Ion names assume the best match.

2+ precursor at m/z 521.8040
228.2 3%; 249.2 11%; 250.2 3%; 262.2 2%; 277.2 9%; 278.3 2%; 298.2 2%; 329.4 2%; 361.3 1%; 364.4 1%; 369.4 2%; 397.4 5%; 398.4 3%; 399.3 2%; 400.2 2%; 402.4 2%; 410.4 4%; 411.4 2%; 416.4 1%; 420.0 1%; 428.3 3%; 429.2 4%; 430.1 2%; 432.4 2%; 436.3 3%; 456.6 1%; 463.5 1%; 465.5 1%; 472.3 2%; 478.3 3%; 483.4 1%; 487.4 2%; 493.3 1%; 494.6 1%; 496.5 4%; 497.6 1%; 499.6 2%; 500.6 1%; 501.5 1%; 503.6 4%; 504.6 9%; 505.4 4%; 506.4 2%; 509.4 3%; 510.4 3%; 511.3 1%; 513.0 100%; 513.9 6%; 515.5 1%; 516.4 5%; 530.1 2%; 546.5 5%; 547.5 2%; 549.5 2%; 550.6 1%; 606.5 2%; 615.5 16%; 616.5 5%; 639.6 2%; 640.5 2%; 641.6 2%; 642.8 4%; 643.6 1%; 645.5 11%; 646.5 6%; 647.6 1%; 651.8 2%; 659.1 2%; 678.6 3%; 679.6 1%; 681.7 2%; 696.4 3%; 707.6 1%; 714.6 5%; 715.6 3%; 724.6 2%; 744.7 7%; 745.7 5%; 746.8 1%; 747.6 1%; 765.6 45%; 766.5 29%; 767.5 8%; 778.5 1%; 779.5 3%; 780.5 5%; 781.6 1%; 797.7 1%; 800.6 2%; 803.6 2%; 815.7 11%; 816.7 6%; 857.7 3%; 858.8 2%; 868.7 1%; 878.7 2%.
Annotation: 402.4 y3 +NIR; 516.4 y4 +N; 615.5 y5 +V; 714.6 y6 +V; 815.7 y7 +T; 228.2 b2 +LN; 329.4 b3 +T; 428.3 b4 +V; 410.4 b4-H2O; 509.4 b5-H2O; 513.0 p-H2O(2+); 616.5 y5+i; 715.6 y6+i; 816.7 y7+i
Ranking:
#1 LNTVVNNIR (high)
PTMs: none | Chemical formula: C44H79N15O14 | Theoretical neutral mass: 1041.5931 Da | Error: +0.3 ppm | Intensity explained: 37% | Neutral mass: 1041.593 Da | Order not fixed by the main ion series: L1-N2, N7-R9

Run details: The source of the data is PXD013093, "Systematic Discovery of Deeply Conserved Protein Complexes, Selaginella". Origin (species): Selaginella moellendorffii. Experimental condition: run type: fraction series; material: green tissue; extract: native protein extract, size exclusion chromatography; fraction: SEC fraction 26. The proteins had been digested by trypsin. MS instrument: Orbitrap Fusion Lumos. Low-resolution MS/MS; allow 0.5 m/z on fragment masses.